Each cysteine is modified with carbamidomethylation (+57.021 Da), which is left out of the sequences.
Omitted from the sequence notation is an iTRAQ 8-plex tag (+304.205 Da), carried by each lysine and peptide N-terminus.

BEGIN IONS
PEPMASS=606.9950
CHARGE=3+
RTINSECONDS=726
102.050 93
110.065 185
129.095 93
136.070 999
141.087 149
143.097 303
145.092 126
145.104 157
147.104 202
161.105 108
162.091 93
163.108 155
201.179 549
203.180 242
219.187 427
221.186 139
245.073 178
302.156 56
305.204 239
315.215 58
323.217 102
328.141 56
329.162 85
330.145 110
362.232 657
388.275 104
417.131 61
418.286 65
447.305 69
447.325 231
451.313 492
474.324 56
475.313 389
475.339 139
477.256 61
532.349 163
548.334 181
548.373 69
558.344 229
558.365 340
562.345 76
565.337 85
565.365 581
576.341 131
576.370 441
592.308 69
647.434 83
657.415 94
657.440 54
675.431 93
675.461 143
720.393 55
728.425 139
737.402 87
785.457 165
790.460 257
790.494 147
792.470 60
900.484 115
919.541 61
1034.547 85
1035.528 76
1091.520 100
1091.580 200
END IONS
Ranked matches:
- GLTVDEDGYNK	99%
Modifications: only the fixed ones
Elemental formula: C65[13C]14H127N19[15N]2O27
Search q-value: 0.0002
What each peak is: b1 362.23, a2 447.33, y1 451.31, b2 475.31, y2-NH3 548.33, a3 548.37, b3-H2O 558.37, y2 565.37, b3 576.37, b4-H2O 657.42, b4 675.43, y3 728.43, y4 785.46, b5 790.46, y5 900.48, b7 1034.55

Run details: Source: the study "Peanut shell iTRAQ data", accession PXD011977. Species: Arachis hypogaea. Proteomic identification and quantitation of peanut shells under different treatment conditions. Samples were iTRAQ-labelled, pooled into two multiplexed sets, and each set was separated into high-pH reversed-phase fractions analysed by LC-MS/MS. Conditions of this sample: run type: fraction series; material: shell; extract: high-pH reversed-phase peptide fraction; itraq channels: mixed treatment conditions. Proteins were subjected to digestion with trypsin. The measurements were made on TripleTOF 5600.